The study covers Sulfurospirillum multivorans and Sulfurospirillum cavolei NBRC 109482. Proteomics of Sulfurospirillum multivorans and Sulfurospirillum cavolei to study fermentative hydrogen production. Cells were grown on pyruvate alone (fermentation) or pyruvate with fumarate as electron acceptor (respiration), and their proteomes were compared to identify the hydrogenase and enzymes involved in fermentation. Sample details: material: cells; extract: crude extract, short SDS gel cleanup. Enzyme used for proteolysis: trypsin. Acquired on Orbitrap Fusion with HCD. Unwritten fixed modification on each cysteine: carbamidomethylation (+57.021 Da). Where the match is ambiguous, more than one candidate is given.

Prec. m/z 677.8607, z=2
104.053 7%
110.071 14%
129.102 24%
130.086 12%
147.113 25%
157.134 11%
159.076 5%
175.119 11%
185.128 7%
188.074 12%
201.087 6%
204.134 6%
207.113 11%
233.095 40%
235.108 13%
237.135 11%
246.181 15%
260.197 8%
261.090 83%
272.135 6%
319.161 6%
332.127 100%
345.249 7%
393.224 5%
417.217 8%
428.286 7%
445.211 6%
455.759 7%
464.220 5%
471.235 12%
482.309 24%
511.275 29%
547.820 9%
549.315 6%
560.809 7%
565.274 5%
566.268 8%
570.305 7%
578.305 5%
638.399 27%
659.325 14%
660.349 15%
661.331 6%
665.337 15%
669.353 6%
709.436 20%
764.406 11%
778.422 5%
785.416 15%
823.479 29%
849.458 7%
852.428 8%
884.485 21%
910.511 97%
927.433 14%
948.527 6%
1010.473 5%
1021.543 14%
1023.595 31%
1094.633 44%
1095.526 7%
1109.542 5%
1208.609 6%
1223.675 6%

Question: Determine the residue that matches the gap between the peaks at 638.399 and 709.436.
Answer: Measured gap 71.037 versus residue mass 71.037: a match to alanine (A).

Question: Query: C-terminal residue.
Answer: K (lysine).

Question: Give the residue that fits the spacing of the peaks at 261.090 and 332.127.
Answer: A difference of 71.037 is observed; it matches alanine (A), residue mass 71.037.

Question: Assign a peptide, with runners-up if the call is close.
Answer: MEALSNAGVHVVK
Probability correct: 0.99

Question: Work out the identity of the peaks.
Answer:
ion	m/z
imm M	104.053
imm H	110.071
y1-H2O	129.102
y1-NH3	130.086
y1	147.113
AL-CO internal	157.134
AL internal	185.128
EA internal	201.087
a2	233.095
VH internal	237.135
y2	246.181
b2	261.090
b3	332.127
y3	345.249
GVHV internal	393.224
a4	417.217
b4	445.211
y9++	455.759
y4	482.309
y11++	547.820
y6	638.399
prec-NH3++	669.353
y7	709.436
y8	823.479
y9	910.511
b10	1010.473
y10	1023.595
y11	1094.633
b11	1109.542
b12	1208.609
y12	1223.675

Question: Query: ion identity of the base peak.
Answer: At m/z 332.127 the ion is b3, which denotes the first 3 residues (MEA), charge 1+.